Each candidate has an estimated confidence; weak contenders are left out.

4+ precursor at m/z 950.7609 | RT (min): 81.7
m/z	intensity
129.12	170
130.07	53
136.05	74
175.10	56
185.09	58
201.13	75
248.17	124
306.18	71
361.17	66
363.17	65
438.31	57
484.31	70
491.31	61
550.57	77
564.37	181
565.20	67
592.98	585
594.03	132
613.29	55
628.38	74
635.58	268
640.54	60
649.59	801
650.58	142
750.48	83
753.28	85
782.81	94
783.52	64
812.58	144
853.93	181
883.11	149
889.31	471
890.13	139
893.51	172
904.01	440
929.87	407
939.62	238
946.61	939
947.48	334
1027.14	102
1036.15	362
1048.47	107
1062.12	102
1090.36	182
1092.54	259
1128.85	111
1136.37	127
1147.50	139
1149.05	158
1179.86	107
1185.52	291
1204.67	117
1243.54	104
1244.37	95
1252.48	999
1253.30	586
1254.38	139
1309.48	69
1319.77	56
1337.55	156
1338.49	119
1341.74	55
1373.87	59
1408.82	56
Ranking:
1. IRGTSYQSPHGIPIDLLDRLLIVSTSPYSEKDTK [90%]
Mods: none
Chemical formula: C169H275N45O54
Theoretical neutral mass: 3799.0156 Da
Precursor error: -0.3 ppm
Explained intensity: 39%
Bonds covered: 12 of 33
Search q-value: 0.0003
Protein: RuvB-like 2 (Ruvbl2, Q9WTM5)
Residues: 335-368
Peak identities: 129.12 is y1-H2O, 136.05 is imm Y, 248.17 is y2, 363.17 is y3, 484.31 is y8++, 491.31 is y4, 564.37 is b10++, 592.98 is b11++, 649.59 is b12++, 782.81 is b21+++, 893.51 is b8, 946.61 is precursor-H2O++++, 1147.50 is y20++, 1252.48 is y22++, 1337.55 is y24++, 1341.74 is y12, 1373.87 is b25++

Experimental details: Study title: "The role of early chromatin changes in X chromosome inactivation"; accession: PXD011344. This one is from Mus musculus. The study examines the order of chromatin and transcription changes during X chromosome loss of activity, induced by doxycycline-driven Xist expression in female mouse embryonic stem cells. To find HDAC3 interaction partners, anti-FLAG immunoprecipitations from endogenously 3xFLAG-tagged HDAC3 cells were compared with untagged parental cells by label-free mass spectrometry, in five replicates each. Sample conditions: strain: TX1072 female embryonic stem cell line or derived clone; material: embryonic stem cell nuclear extract; extract: anti-FLAG immunoprecipitation, on-bead digest. Peptides were generated by digestion with trypsin. The measurements used Orbitrap Fusion as the mass spectrometer and HCD for fragmentation. Fragments were measured at unit resolution, so match them within 0.5 m/z.